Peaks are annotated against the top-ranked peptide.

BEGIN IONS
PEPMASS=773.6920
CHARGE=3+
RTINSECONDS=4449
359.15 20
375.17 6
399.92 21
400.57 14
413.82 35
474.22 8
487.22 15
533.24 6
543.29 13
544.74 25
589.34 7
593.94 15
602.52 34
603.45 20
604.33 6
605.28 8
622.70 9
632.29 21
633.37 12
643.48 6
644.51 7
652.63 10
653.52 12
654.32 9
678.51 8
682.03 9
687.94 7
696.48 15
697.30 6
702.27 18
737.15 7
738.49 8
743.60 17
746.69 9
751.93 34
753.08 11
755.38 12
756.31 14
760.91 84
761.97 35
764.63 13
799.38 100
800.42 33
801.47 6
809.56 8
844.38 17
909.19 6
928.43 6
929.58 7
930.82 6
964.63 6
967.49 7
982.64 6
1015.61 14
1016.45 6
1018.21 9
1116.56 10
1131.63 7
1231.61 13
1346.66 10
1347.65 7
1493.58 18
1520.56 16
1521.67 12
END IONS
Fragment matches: 375.17 is y3 +TVR, 605.28 is y5 +TE, 702.27 is y6 +P, 799.38 is y7 +P, 928.43 is y8 +E, 1116.56 is y10 +TS, 1231.61 is y11 +D, 1346.66 is y12 +D, 1493.58 is y13 +F, 844.38 is y14^2 +H(cam), 967.49 is y16^2 +FV, 533.24 is b4, 632.29 is b5 +V, 413.82 is b6^2 +H(cam), 544.74 is b8^2 +FD, 602.52 is b9^2 +D, 652.63 is b10^2 +T, 696.48 is b11^2 +S, 1520.56 is b12 +E, 760.91 is b12^2, 809.56 is b13^2 +P, 738.49 is y13-H2O^2, 751.93 is b12-H2O^2, 487.22 is y4-NH3 or b7^2, 800.42 is y7 13C, 1347.65 is y12 13C, 1521.67 is b12 13C
Sequences that fit:
  NRDFVH(cam)FDDTSEPPTETVR: 90%
Elemental formula: C99H147N29O36
Monoisotopic mass: 2318.0564 Da
Mass error: -0.9 ppm
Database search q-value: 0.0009
Residues whose order the peaks leave open: N1-D3, T15-E16, T17-R19

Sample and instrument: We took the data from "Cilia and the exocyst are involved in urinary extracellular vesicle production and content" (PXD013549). The sample material stems from Canis lupus familiaris. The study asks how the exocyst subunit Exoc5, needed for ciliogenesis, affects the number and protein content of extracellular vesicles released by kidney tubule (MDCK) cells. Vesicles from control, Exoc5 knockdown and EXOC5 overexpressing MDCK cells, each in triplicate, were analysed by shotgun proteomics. Sample details: strain: MDCK; material: extracellular vesicles from conditioned medium; medium: MEM with 5% exosome-depleted FBS; extract: ultracentrifugation pellet, tryptic digest. Peptides were produced with trypsin as the protease. Data were collected on LTQ Orbitrap Elite. The fragment scans are low resolution (about ±0.5 m/z).